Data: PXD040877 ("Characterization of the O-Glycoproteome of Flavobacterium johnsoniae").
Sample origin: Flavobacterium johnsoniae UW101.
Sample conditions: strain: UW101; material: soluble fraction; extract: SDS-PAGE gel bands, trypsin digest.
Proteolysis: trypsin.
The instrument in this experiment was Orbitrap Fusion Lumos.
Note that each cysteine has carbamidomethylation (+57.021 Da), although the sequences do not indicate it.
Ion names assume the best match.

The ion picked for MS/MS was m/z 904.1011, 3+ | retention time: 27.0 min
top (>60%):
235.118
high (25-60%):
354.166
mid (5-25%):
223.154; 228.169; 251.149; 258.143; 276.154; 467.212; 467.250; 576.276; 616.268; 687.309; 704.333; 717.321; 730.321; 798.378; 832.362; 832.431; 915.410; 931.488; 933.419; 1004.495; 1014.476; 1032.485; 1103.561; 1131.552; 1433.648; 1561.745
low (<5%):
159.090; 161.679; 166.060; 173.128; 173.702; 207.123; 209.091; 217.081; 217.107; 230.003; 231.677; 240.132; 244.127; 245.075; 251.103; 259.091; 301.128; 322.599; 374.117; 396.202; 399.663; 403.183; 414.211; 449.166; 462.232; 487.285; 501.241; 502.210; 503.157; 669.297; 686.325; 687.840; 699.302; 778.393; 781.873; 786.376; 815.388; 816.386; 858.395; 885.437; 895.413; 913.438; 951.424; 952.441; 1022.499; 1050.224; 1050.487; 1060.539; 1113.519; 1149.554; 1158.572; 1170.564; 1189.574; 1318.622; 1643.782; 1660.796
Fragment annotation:
- immonium W, 159.090
- a2, 207.123
- internal DT, 217.081
- b2-H2O, 217.107
- internal HI-CO, 223.154
- internal VK, 228.169
- b2, 235.118
- internal KD, 244.127
- internal DE, 245.075
- internal YS, 251.103
- internal HI, 251.149
- y2-H2O, 258.143
- internal EE, 259.091
- y2, 276.154
- internal NW, 301.128
- b3-H2O, 354.166
- internal DEE, 374.117
- internal SDTV, 403.183
- internal HIY, 414.211
- y3, 462.232
- b8-H2O^2, 467.212
- b4-H2O, 467.250
- internal HIYS, 501.241
- internal KDEE, 502.210
- internal DEEE, 503.157
- y4, 576.276
- y5-H2O, 686.325
- y5-NH3, 687.309
- b12-H2O^2, 687.840
- y5, 704.333
- y11^2, 717.321
- y6-NH3, 815.388
- b7-H2O, 832.362
- y6, 832.431
- y7, 931.488
- b8-H2O, 933.419
- b8, 951.424
- a9, 1022.499
- b9-H2O, 1032.485
- b9, 1050.487
- y8, 1060.539
- y18^2, 1113.519
- b10-H2O, 1131.552
- b10, 1149.554
- y9, 1189.574
- y10, 1318.622
- y11, 1433.648
- y12, 1561.745
- y13-NH3, 1643.782
- y13, 1660.796
Possible peptides:
1. HPHIYSDTVVKDEEEVKQNWEK - 0.99
Modifications: none; Chemical formula: C120H180N32O40; Intensity explained: 77%; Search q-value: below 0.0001; Neutral mass: 2709.281 Da